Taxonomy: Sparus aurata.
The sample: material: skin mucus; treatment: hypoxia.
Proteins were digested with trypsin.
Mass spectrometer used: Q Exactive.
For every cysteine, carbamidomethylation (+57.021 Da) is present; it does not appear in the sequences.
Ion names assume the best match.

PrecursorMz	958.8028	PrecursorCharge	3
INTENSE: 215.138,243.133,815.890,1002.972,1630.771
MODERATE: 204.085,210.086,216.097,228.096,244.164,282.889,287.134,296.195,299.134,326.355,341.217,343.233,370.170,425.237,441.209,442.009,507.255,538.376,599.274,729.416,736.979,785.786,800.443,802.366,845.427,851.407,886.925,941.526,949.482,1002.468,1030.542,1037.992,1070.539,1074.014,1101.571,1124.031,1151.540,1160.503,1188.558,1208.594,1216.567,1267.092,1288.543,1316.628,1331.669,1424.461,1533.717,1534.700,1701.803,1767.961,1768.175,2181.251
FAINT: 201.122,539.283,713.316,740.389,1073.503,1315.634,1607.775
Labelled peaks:
343.233,y3 +PVK
729.416,y6 +KEE
800.443,y7 +A
1030.542,y9 +TE
1101.571,y10 +A
1331.669,y12 +TE
1533.717,y14 +SD
1630.771,y15 +P
815.890,y15²⁺
1701.803,y16 +A
851.407,y16²⁺
886.925,y17²⁺ +A
1002.468,y20²⁺ +GSS
1037.992,y21²⁺ +A
1073.503,y22²⁺ +A
1124.031,y23²⁺ +T
1216.567,y26²⁺ +GGA
1267.092,y27²⁺ +T
1316.628,y28²⁺ +V
243.133,b2 +EL
507.255,y9-NH3²⁺
425.237,b4-H2O
539.283,b6-H2O
215.138,a2
201.122,int. VT
216.097,int. TGG
287.134,int. TGGA
1002.972,y20²⁺ M+1
1074.014,y22²⁺ M+1
Possible sequences:
- ELVTGGATAAGSSAAPSDTEATEAKEEPVK (confidence 99%)
Elemental formula: C119H196N32O50 | Error: +3.0 ppm | Taxon: Sparus aurata